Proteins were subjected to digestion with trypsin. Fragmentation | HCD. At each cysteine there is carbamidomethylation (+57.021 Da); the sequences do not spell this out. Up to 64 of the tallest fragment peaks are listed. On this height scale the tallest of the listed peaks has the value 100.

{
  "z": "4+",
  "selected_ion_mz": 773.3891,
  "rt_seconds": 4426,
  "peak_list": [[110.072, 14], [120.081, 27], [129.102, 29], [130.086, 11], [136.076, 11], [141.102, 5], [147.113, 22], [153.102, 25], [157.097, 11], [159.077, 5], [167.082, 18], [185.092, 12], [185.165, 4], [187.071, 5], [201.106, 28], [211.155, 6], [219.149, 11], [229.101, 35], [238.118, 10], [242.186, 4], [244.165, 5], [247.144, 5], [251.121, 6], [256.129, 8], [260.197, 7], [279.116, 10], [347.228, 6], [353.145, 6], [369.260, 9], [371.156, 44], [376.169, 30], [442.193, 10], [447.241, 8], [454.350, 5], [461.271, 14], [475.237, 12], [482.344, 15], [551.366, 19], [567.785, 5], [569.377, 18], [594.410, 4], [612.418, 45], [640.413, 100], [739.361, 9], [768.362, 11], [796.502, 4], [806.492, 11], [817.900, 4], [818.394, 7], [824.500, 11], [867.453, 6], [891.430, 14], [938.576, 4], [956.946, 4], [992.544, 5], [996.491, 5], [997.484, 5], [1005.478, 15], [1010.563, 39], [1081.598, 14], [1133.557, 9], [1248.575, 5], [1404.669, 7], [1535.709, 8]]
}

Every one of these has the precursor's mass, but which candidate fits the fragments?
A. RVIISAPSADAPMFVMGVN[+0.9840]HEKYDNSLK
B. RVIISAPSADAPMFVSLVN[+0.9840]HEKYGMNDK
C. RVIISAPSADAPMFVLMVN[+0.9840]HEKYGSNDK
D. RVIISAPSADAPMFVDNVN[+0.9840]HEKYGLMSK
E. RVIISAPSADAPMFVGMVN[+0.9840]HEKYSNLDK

Select A (RVIISAPSADAPMFVMGVN[+0.9840]HEKYDNSLK).

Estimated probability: 98%
Identified fragments: imm(H) at 110.072 | b2-NH3++ at 120.081 | y1-H2O at 129.102 | y1-NH3 at 130.086 | imm(Y) at 136.076 | y1 at 147.113 | internal-GV at 157.097 | internal-SA at 159.077 | internal-PS-H2O at 167.082 | internal-PS at 185.092 | internal-AD at 187.071 | internal-PM-CO at 201.106 | internal-FV-CO at 219.149 | internal-PM at 229.101 | internal-SAP-H2O at 238.118 | y2-H2O at 242.186 | internal-FV at 247.144 | internal-MF-CO at 251.121 | internal-SAP at 256.129 | y2 at 260.197 | internal-MF at 279.116 | y3 at 347.228 | b3 at 369.260 | internal-PSAD at 371.156 | internal-PMF at 376.169 | internal-PSADA at 442.193 | a4 at 454.350 | y4 at 461.271 | internal-PMFV at 475.237 | b4 at 482.344 | b5-H2O at 551.366 | b5 at 569.377 | a6 at 612.418 | b6 at 640.413 | y6 at 739.361 | y13++ at 768.362 | a8 at 796.502 | b8-H2O at 806.492 | y14++ at 817.900 | b8 at 824.500 | y7 at 867.453 | y15++ at 891.430 | y16++ at 956.946 | b10-H2O at 992.544 | y8 at 996.491 | y17++ at 1005.478 | b10 at 1010.563 | b11 at 1081.598 | y9 at 1133.557 | y10 at 1248.575 | y12 at 1404.669 | y13 at 1535.709